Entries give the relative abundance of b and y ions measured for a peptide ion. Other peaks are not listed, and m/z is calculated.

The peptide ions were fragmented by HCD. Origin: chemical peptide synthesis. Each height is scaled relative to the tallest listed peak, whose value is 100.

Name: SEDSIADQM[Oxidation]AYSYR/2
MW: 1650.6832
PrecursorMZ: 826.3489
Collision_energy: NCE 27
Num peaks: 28
175.119 8 y1
217.082 19 b2
332.109 20 b3
338.182 10 y2
419.141 34 b4
425.214 37 y3
467.708 1 y7^2
525.221 1 y8^2
532.225 9 b5
560.740 3 y9^2
588.278 18 y4
603.262 5 b6
617.282 4 y10^2
659.315 18 y5
660.798 2 y11^2
718.289 5 b7
806.350 15 y6
846.348 2 b8
934.409 20 y7
993.383 2 b9
1049.436 48 y8
1064.420 2 b10
1120.473 100 y9
1227.483 2 b11
1233.557 11 y10
1314.515 1 b12
1320.589 6 y11
1435.616 6 y12

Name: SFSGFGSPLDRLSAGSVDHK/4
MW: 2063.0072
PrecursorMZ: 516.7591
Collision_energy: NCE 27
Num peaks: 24
147.113 5 y1
235.108 30 b2
284.172 18 y2
322.140 5 b3
357.182 3 y7^2
399.199 6 y3
465.584 43 y13^3
494.595 7 y14^3
513.602 6 y15^3
535.291 2 y10^2
562.625 8 y16^3
581.632 3 y17^3
585.299 5 y5
592.805 15 y11^2
610.643 12 y18^3
642.321 7 y6
649.347 13 y12^2
697.873 100 y13^2
713.358 5 y7
741.389 20 y14^2
769.900 72 y15^2
800.390 3 y8
843.434 10 y16^2
871.945 3 y17^2

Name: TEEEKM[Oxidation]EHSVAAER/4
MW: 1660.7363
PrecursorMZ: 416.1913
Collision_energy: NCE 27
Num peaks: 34
175.119 15 y1
188.103 2 y3^2
223.622 3 y4^2
231.098 28 b2
273.156 1 y5^2
304.162 13 y2
316.672 2 y6^2
344.143 2 b8^3
360.140 2 b3
373.154 5 b9^3
375.199 39 y3
382.660 1 b6^2
385.201 4 y7^2
391.861 2 y10^3
406.177 2 b10^3
434.875 4 y11^3
446.236 100 y4
449.723 2 y8^2
477.889 21 y12^3
489.183 2 b4
515.711 9 b8^2
520.903 35 y13^3
523.240 11 y9^2
545.304 24 y5
559.227 12 b9^2
587.288 9 y10^2
608.761 2 b10^2
617.278 1 b5
632.336 30 y6
644.280 2 b11^2
651.809 8 y11^2
716.330 1 y12^2
769.395 2 y7
893.356 2 b7

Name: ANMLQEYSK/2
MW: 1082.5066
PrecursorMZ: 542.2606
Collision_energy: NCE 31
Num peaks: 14
147.113 12 y1
186.087 99 b2
234.145 20 y2
317.128 30 b3
384.200 1 y6^2
397.208 29 y3
430.212 3 b4
449.721 5 y7^2
506.742 1 y8^2
526.251 35 y4
654.309 89 y5
767.393 100 y6
898.434 75 y7
1012.477 5 y8

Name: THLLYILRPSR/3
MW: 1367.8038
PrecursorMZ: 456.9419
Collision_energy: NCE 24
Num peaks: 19
175.119 1 y1
180.106 1 y3^2
239.114 27 b2
314.698 1 y5^2
352.198 6 b3
359.204 1 y3
371.240 1 y6^2
452.772 6 y7^2
465.282 1 b4
505.811 1 b8^2
509.314 25 y8^2
515.305 1 y4
565.856 100 y9^2
597.853 1 b10^2
628.345 1 b5
628.389 1 y5
634.385 2 y10^2
741.429 1 b6
904.536 1 y7

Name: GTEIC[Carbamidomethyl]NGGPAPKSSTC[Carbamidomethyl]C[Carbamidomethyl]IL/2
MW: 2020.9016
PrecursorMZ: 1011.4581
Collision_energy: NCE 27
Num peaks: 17
288.119 45 b3
401.203 19 b4
405.217 21 y3
561.234 12 b5
732.298 12 b7
811.360 18 y15^2
889.369 50 b17^2
932.424 39 y17^2
945.911 62 b18^2
957.409 48 b10
1065.507 100 y9
1233.597 55 y11
1290.618 21 y12
1347.640 21 y13
1457.669 18 b15
1461.682 35 y14
1621.713 16 y15

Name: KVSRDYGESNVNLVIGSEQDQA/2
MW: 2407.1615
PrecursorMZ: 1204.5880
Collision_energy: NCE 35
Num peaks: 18
218.114 34 y2
333.140 31 y3
461.199 35 y4
471.304 20 b4
586.331 56 b5
618.304 38 b11^2
675.326 93 b12^2
731.868 100 b13^2
734.295 22 y7
781.402 41 b14^2
847.379 37 y8
935.458 52 b8
1022.490 14 b9
1136.533 34 b10
1235.601 34 b11
1349.644 38 b12
1462.729 21 b13
1561.797 25 b14

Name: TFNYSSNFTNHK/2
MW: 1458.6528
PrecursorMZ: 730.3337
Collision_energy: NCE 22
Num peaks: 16
147.113 11 y1
249.123 28 b2
284.172 4 y2
363.166 28 b3
398.215 5 y3
499.262 5 y4
526.230 20 b4
606.276 100 y10^2
646.331 6 y5
679.810 15 y11^2
847.406 25 y7
934.438 70 y8
961.405 5 b8
1097.501 38 y9
1211.544 48 y10
1313.555 5 b11

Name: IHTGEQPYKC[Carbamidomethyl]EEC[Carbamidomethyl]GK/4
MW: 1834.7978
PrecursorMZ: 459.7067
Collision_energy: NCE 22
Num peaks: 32
147.113 1 y1
182.586 1 y3^2
204.134 1 y2
251.150 6 b2
269.635 5 b5^2
333.664 8 b6^2
352.198 2 b3
358.485 1 y8^3
364.165 4 y3
382.190 1 b7^2
390.835 17 y9^3
391.644 1 y6^2
409.219 2 b4
433.522 1 y10^3
448.540 1 b11^3
455.691 5 y7^2
493.208 2 y4
529.226 1 y13^3
537.223 7 y8^2
538.262 16 b5
563.905 1 b14^3
574.912 1 y14^3
585.750 100 y9^2
607.785 1 b10^2
622.250 1 y5
649.779 1 y10^2
666.321 4 b6
672.306 1 b11^2
736.827 1 b12^2
782.281 2 y6
910.376 2 y7
1073.439 1 y8

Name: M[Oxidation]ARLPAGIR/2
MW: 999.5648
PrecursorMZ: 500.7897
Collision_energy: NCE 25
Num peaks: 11
175.119 100 y1
219.080 15 b2
345.224 6 y3
375.181 12 b3
413.734 12 b8^2
488.265 10 b4
513.314 66 y5
626.398 30 y6
656.355 10 b6
713.376 38 b7
826.460 74 b8

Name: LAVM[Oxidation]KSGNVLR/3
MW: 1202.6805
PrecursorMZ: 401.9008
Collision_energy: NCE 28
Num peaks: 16
175.119 12 y1
185.128 39 b2
284.197 2 b3
288.203 12 y2
387.235 21 y7^2
409.215 1 b8^2
431.232 1 b4
460.753 92 y8^2
510.287 94 y9^2
545.805 100 y10^2
558.336 28 y5
645.368 83 y6
646.359 22 b6
773.463 69 y7
817.424 1 b8
920.498 9 y8

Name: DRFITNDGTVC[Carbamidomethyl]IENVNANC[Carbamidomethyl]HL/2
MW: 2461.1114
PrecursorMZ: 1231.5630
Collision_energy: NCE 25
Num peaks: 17
269.161 31 y2
429.191 18 y3
532.288 10 b4
543.234 17 y4
614.271 24 y5
633.336 12 b5
728.314 42 y6
862.405 100 b7
941.426 25 y8
1020.474 13 b9
1070.468 21 y9
1097.486 14 b19^2
1119.543 39 b10
1174.050 75 y20^2
1183.552 14 y10
1343.583 16 y11
1600.721 13 y14

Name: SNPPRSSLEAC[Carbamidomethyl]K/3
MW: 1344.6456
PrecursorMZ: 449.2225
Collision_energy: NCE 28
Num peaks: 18
147.113 2 y1
202.082 13 b2
254.115 1 y4^2
307.143 3 y2
310.657 1 y5^2
378.181 3 y3
420.222 1 b8^2
475.740 1 y8^2
507.223 3 y4
524.266 16 y9^2
552.289 1 b5
572.793 100 y10^2
620.307 1 y5
629.814 1 y11^2
707.339 1 y6
794.371 1 y7
839.437 1 b8
1047.525 1 y9

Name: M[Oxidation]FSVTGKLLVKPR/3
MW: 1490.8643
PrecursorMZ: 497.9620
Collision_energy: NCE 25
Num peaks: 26
175.119 2 y1
272.172 4 y2
295.111 19 b2
306.713 4 y5^2
363.255 6 y6^2
382.143 5 b3
384.191 1 b7^2
400.267 8 y3
427.303 1 y7^2
440.733 3 b8^2
455.813 7 y8^2
481.212 1 b4
499.335 15 y4
506.337 26 y9^2
546.810 1 b10^2
555.872 25 y10^2
582.259 1 b5
599.388 100 y11^2
612.419 10 y5
672.922 25 y12^2
725.503 7 y6
767.376 2 b7
880.460 3 b8
910.620 1 y8
993.544 1 b9
1011.667 1 y9